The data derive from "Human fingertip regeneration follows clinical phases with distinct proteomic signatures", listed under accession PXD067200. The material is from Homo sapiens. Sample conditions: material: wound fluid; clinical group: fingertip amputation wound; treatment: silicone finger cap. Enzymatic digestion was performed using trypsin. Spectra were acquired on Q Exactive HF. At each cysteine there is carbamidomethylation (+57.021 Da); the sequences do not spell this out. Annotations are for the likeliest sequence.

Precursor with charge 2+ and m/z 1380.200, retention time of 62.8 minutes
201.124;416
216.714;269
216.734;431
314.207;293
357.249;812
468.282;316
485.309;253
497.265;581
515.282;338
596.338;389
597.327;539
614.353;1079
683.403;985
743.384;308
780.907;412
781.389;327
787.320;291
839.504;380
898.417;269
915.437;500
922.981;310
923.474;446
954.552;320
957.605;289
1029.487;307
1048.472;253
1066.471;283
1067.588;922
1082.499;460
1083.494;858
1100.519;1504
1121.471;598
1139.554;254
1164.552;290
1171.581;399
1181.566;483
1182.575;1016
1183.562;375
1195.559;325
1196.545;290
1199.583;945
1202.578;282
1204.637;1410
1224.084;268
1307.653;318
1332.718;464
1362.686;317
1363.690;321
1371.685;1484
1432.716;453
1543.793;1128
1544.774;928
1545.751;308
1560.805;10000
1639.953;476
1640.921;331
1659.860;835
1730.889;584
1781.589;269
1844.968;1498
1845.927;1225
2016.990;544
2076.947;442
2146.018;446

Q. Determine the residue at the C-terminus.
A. Lysine, written K.

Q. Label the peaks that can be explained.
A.
ion	m/z
y(3) +PLK	357.249
y(4) +Q	485.309
y(6) +PT	683.403
y(7) +R	839.504
y(9) +NN	1067.588
y(10) +H	1204.637
y(11) +Q	1332.718
y(13) +PM	1560.805
y(13) 2+	780.907
y(14) +V	1659.860
y(15) +A	1730.889
y(16) +N	1844.968
y(16) 2+	922.981
y(18) +GD	2016.990
y(19) +E	2146.018
b(2) +SL	201.124
b(3) +L	314.207
b(5) +SN	515.282
b(6) +V	614.353
b(7) +E	743.384
b(9) +GD	915.437
b(10) +N	1029.487
b(11) +A	1100.519
b(12) +V	1199.583
b(19)	2076.947
y(4)-NH3	468.282
y(13)-NH3	1543.793
y(21)-NH3 2+	1171.581
b(5)-H2O	497.265
b(6)-H2O	596.338
b(6)-NH3	597.327
b(9)-NH3	898.417
b(11)-H2O	1082.499
b(11)-NH3	1083.494
b(12)-H2O	1181.566
b(12)-NH3	1182.575
parent-NH3 2+	1371.685

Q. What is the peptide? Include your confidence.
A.
1) SLLSNVEGDNAVPMQHNNRPTQPLK: 99%

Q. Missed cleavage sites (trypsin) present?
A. The peptide contains none.